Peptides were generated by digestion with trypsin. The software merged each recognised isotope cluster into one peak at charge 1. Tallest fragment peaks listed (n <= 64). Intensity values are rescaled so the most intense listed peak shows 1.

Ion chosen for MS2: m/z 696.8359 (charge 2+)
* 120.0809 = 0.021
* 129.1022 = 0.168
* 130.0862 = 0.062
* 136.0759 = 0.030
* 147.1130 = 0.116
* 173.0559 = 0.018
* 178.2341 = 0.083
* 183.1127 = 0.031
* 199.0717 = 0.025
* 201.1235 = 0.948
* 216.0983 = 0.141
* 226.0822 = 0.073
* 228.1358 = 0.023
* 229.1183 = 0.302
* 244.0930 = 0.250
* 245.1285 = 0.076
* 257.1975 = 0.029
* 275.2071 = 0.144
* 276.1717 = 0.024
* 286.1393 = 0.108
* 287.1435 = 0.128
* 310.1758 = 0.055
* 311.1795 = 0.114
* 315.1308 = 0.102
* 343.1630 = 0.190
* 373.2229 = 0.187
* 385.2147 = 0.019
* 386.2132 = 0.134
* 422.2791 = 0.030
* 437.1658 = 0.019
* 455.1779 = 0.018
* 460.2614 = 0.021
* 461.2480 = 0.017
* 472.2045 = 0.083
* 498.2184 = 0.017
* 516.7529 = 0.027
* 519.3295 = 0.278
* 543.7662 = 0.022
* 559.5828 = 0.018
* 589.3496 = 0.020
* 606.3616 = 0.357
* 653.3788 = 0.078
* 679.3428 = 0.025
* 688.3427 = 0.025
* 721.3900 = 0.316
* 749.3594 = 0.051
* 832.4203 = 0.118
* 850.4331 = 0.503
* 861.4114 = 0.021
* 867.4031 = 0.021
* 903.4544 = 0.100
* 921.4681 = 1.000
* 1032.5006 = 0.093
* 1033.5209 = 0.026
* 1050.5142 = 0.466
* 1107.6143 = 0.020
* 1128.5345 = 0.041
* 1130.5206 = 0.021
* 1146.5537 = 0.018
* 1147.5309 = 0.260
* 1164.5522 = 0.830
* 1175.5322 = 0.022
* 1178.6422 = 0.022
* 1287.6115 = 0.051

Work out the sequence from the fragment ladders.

The precursor has m/z 696.8359 and charge 2+, which gives a neutral mass of 1391.657 Da.

y series from the C-terminal end, starting value H2O + H+ (19.018):
y1 147.1130: +128.0952 = K
y2 275.2071: +128.0941 = K
y3 422.2791: +147.0720 = F
y4 519.3295: +97.0504 = P
y5 606.3616: +87.0321 = S
y6 721.3900: +115.0284 = D
y7 850.4331: +129.0431 = E
y8 921.4681: +71.0350 = A
y9 1050.5142: +129.0461 = E
y10 1164.5522: +114.0380 = N
What remains between the final y ion and the whole peptide (MH+)? 228.11 = a gap (could be D + L/I, or E + V, or M + P, in either order)

b ions read from the N-terminal end; the starting point is a proton (1.007):
b2 229.1183: +228.1110 = a gap (could be D + L/I, or E + V, or M + P, in either order)
b3 343.1630: +114.0447 = N
b4 472.2045: +129.0415 = E

The steps fix <gap 228.1110>NEAEDSPFKK, where a mass stands for residues that they leave open.

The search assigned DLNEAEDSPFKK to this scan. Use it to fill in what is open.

228.1110: DL, 228.111 by calculation
Total: 1391.657 Da calculated, 1391.657 Da from the precursor.

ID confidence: 99%
Fragment matches: 120.0809 -> imm F | 129.1022 -> y_1-H2O | 130.0862 -> y_1-NH3 | 147.1130 -> y_1 | 201.1235 -> a_2 | 216.0983 -> int. NE-CO | 226.0822 -> int. NE-H2O | 228.1358 -> int. LN | 229.1183 -> b_2 | 244.0930 -> int. NE | 245.1285 -> int. PF | 257.1975 -> y_2-H2O | 275.2071 -> y_2 | 276.1717 -> int. FK | 315.1308 -> int. NEA | 343.1630 -> b_3 | 373.2229 -> int. PFK | 422.2791 -> y_3 | 455.1779 -> b_4-NH3 | 472.2045 -> b_4 | 516.7529 -> y_9-H2O 2+ | 519.3295 -> y_4 | 606.3616 -> y_5 | 721.3900 -> y_6 | 832.4203 -> y_7-H2O | 850.4331 -> y_7 | 903.4544 -> y_8-H2O | 921.4681 -> y_8 | 1032.5006 -> y_9-H2O | 1050.5142 -> y_9 | 1146.5537 -> y_10-H2O | 1147.5309 -> y_10-NH3 | 1164.5522 -> y_10